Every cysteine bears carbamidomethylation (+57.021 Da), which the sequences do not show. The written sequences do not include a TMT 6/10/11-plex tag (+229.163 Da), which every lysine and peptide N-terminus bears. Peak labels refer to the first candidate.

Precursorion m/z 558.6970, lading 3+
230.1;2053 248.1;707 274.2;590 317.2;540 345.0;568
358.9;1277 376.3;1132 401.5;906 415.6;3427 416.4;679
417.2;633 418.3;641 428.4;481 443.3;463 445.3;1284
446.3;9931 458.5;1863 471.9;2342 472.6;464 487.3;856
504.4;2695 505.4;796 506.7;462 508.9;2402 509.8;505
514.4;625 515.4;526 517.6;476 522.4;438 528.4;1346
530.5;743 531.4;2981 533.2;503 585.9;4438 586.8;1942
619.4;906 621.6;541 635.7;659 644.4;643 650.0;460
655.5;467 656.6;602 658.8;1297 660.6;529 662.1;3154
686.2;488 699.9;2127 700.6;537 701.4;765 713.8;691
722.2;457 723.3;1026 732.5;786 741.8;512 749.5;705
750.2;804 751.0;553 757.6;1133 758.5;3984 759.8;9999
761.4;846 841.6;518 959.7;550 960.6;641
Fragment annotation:
* 358.9 = b(2)²⁺
* 376.3 = y(1)
* 415.6 = b(3)²⁺
* 471.9 = b(4)²⁺
* 487.3 = y(2)-NH3
* 504.4 = y(2)
* 505.4 = y(2) M+1
* 528.4 = b(5)²⁺
* 585.9 = b(6)²⁺
* 619.4 = y(3)
* 658.8 = y(7)²⁺
* 732.5 = y(4)
Likeliest peptide: EKILLDQK [0.99]
Mods: only the fixed ones; Molecular formula: C68[13C]12H139N14[15N]3O20; Monoisotopic mass: 1673.0696 Da; Mass error: -0.3 ppm; Share of listed intensity explained: 24%; Bonds covered: 7 of 7; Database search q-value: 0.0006; Measured neutral mass: 1673.069 Da

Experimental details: The material is from Pelagomonas calceolata. Sample details: strain: CCMP1756; material: cells; medium: Aquil synthetic seawater; mixed conditions: iron replete, deplete and resupply at high and low light, day and night, plus pooled reference; fraction: 4. The peptides come from proteins digested with trypsin. The instrument was LTQ Orbitrap Velos, and the fragmentation method was CID. The fragment scans are low resolution (about ±0.5 m/z).